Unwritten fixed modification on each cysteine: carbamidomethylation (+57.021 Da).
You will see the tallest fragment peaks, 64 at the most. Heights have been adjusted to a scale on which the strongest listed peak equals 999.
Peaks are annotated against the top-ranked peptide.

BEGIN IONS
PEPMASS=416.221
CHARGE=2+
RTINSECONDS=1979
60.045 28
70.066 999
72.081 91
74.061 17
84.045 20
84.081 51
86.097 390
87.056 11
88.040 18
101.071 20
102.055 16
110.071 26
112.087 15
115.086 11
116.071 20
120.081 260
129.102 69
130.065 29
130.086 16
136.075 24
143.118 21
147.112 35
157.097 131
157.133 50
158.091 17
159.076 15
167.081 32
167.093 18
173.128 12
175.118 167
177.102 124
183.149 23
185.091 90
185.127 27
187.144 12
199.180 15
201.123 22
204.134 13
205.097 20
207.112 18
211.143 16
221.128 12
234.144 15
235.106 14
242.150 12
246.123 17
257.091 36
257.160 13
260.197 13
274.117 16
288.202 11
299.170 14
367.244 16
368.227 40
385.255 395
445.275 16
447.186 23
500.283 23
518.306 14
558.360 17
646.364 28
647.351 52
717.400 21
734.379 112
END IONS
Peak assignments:
Imm-P 70.066
y3 385.255
Imm-L/I 86.097
Imm-F 120.081
y1 175.118
a2 157.097
y6 734.379
b2 185.091
y5 647.351
y3-NH3 368.227
b2-H2O 167.081
Imm-S 60.045
b4 447.186
y4 500.283
internal-PI-CO 183.149
internal-SF-CO 207.112
Imm-D 88.040
y1-NH3 158.091
y3-H2O 367.244
internal-PI 211.143
Imm-R-NH3 112.087
internal-SF 235.106
y2 288.202
Rank 1: PSFDPIR
Reliability: 99%
Modifications: none
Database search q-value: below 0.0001
Protein: Uncharacterized protein (PTTT1_LOCUS33051, A0A8J9TGF6)
Location: 2-8
Organism: Phaeodactylum tricornutum
Measured neutral mass: 830.427 Da

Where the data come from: Sample source (organism): Phaeodactylum tricornutum. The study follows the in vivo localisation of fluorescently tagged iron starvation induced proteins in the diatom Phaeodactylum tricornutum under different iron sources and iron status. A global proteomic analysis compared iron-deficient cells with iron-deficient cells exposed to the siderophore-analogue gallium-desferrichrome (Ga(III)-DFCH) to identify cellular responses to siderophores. The sample: material: cells. Protease for the digest: trypsin. What were the spectra measured on? Q Exactive Plus.